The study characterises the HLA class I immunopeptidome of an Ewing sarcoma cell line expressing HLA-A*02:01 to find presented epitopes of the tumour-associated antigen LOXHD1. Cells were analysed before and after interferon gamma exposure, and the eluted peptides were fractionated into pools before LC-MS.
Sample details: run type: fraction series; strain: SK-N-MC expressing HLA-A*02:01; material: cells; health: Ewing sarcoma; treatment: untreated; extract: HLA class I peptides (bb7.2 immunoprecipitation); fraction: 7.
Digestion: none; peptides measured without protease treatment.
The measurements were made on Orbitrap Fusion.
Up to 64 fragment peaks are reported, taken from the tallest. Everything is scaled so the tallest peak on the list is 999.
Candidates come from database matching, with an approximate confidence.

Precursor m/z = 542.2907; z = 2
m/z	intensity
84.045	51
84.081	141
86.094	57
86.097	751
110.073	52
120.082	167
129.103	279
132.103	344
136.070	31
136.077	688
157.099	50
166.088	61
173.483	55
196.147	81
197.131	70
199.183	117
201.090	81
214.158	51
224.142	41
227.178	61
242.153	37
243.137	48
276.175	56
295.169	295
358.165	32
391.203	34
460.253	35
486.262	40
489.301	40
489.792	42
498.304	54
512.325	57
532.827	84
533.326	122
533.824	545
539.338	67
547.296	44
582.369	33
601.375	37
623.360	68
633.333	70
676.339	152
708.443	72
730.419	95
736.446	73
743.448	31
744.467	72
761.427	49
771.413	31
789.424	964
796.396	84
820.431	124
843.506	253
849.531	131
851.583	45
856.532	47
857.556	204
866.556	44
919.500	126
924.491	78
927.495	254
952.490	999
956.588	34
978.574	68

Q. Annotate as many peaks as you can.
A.
- y1, 132.10
- y2, 295.17
- y7, 927.50
- b2, 157.10
- b5, 547.30
- b6, 676.34
- b7, 789.42
- b8, 952.49
- b7-H2O, 771.41
- a2, 129.10
- a3, 276.18
- a7, 761.43
- a8, 924.49
- int EI, 243.14
- int DEI, 358.17
- int FKD, 391.20
- int KDEI, 486.26
- imm(E-H2O), 84.05
- imm(K-NH3), 84.08
- imm(L/I), 86.10
- imm(F), 120.08
- imm(Y), 136.08

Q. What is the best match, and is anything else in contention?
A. GVFKDEIYI [99%]

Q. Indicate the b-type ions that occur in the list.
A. b2, b5, b6, b7 and b8.